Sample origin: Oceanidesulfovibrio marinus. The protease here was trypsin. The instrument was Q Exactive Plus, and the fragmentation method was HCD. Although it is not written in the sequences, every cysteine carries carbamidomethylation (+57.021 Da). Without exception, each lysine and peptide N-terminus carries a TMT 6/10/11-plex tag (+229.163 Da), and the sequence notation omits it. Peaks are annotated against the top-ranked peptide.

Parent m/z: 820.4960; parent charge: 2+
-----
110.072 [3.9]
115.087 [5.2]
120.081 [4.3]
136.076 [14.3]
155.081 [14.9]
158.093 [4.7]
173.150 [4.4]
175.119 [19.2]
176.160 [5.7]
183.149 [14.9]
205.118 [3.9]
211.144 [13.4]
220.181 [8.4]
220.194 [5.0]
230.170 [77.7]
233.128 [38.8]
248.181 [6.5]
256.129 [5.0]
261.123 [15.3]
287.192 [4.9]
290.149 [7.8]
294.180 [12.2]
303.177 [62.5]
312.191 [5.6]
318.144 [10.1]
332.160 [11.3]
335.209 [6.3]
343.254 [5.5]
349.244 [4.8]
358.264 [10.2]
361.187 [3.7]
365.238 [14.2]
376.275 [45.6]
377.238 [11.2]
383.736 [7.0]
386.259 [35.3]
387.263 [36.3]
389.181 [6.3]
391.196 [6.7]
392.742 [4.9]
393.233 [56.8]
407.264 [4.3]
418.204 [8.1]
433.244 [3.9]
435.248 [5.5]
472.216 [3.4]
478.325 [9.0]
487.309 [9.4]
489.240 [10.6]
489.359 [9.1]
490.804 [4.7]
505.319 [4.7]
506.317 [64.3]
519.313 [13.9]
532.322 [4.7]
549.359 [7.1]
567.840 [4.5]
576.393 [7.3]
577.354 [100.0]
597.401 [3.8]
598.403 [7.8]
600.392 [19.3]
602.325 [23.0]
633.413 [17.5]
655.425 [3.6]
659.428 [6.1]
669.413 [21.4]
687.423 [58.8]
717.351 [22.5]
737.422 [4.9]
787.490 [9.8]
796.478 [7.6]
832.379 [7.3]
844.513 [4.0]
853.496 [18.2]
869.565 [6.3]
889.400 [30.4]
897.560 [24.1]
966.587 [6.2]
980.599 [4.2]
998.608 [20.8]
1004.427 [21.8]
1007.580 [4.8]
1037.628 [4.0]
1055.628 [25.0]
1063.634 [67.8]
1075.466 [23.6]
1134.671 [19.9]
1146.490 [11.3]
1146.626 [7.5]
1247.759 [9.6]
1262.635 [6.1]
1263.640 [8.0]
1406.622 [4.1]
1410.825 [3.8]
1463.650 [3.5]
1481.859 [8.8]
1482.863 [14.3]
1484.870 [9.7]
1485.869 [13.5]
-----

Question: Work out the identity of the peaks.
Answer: y1 +K (376.275); y2 +I (489.359); y3 +S (576.393); y4 +G (633.413); y5 +Y (796.478); y6 +G (853.496); y7 +L (966.587); y8 +P (1063.634); y8++ (532.322); y9 +A (1134.671); y9++ (567.840); y10 +L (1247.759); b1 +Y (393.233); b2 +L (506.317); b3 +A (577.354); b5 +PL (787.490); b6 +G (844.513); b7 +Y (1007.580); y1-H2O (358.264); a1 (365.238); a2 (478.325); a3 (549.359); int LGYG (391.196); imm Y (136.076); tag ion (230.170)

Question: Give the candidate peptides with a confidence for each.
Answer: {"YLAPLGYGSIK": 0.99}

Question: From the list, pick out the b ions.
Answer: b1, b2, b3, b5, b6 and b7.

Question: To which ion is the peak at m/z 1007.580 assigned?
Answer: What appears at m/z 1007.580 is b7, namely the first 7 residues (YLAPLGY), charge 1+.

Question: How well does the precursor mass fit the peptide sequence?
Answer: The theoretical value, m/z 820.4948, yields a relative error of +1.4 ppm.

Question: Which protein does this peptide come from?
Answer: Hydrogenase iron-sulfur subunit (E8L03_09640, A0ABX6NEY9), residues 268 to 278.